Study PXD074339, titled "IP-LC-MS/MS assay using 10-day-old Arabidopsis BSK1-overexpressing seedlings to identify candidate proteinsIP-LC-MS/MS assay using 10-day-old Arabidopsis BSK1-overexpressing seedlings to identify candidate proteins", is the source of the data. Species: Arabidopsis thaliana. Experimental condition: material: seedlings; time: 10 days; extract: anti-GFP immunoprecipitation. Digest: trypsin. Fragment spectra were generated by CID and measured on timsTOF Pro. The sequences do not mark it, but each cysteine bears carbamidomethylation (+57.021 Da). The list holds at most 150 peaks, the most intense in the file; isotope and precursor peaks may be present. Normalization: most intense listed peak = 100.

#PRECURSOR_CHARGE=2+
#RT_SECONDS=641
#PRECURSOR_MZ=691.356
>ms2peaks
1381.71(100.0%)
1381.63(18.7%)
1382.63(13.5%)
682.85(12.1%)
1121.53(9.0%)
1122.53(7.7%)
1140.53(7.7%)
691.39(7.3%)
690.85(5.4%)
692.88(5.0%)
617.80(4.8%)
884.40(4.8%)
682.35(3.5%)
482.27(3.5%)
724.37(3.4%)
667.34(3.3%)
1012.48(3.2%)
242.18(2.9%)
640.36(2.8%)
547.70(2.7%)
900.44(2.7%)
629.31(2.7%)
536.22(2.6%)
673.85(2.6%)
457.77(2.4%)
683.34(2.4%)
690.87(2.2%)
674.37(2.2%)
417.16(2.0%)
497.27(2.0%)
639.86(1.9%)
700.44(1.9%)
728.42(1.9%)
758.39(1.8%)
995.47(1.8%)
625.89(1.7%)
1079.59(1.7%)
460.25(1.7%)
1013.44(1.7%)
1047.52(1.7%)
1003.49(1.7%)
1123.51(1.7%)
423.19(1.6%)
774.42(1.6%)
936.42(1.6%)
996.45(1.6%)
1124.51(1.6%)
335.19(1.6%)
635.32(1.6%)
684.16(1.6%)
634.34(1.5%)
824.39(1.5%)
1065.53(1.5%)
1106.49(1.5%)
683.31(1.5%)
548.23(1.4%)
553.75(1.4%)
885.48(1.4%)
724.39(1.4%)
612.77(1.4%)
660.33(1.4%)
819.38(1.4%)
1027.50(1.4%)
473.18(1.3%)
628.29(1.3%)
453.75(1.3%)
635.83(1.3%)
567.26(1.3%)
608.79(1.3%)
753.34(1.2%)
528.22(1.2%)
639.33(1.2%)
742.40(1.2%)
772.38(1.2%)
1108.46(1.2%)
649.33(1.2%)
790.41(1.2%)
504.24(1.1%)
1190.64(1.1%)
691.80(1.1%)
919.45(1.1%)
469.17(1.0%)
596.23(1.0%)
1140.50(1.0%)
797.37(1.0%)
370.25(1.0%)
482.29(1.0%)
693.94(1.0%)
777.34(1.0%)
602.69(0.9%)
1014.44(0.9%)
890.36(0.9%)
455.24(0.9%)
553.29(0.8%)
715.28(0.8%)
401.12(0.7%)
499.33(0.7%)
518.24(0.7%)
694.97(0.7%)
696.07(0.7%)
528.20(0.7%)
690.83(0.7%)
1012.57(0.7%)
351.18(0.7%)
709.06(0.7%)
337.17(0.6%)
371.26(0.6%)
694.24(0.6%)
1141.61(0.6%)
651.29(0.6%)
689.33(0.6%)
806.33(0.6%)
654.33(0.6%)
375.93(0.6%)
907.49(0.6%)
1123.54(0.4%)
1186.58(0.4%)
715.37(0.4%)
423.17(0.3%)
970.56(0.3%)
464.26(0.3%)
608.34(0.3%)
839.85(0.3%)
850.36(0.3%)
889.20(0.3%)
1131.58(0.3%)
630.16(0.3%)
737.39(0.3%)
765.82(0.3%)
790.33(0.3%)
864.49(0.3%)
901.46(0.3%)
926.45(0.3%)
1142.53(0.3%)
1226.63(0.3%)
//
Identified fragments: y3+ (335.19), y4+ (482.27), y6+ (667.34), y7+ (724.37), y8+ (884.40), y9+ (1012.48), y10+ (1140.50), b3+ (370.25), b7+ (772.38), b8+ (900.44), b9+ (1047.52), y4-H2O+ (464.26), y6-H2O+ (649.33), y10-NH3+ (1123.51), p-H2O++ (682.35), p-NH3++ (682.85), p-NH3++ iso1 (683.34), b8+ iso1 (901.46), y10-NH3+ iso1 (1124.51)
Top hit: LKQQCGGQFTSK
Certainty: 90%
Chemical formula: C58H96N18O19S
Calculated monoisotopic mass: 1380.6820 Da
Bonds covered: 8 of 11
Residues whose order the peaks leave open: L1-K2, T10-K12